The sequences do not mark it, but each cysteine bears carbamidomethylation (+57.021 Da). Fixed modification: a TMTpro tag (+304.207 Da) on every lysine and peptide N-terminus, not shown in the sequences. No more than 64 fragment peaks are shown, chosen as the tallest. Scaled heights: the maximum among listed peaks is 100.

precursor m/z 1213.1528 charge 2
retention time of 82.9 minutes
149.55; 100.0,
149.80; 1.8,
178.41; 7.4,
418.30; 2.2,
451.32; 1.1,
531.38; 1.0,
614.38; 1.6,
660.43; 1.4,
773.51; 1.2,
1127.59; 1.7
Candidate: LLELTSSYSPDVSDYK
Conf.: very likely, 90%
Mods: only the fixed ones | Formula: C97[13C]14H175N19[15N]4O36 | Theoretical neutral mass: 2424.2921 Da | Intensity explained: 9% | From protein: Coilin (COIL, P38432) | Residues: 481-496 | Taxon: Homo sapiens | Precursor neutral mass: 2424.291 Da | Order taken from the database: T5-S9, P10-D14
Labelled peaks: 418.30 b1+; 451.32 y1+; 531.38 b2+; 614.38 y2+; 660.43 b3+; 773.51 b4+; 1127.59 y7+

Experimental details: Origin (species): Homo sapiens. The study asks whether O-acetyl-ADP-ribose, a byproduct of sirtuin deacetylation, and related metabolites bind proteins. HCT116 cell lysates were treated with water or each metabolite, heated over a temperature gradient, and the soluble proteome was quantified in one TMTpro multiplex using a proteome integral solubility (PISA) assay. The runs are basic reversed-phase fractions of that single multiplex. The sample: strain: HCT116; material: cell lysate; extract: soluble fraction after 48-58 °C heat gradient; multiplexed treatments: water control, O-acetyl-ADP-ribose, ADP-ribose, nicotinamide, NAD, AMP (1 mM each). Proteolysis was carried out with trypsin. Fragment spectra were generated by HCD and measured on Orbitrap Fusion Lumos.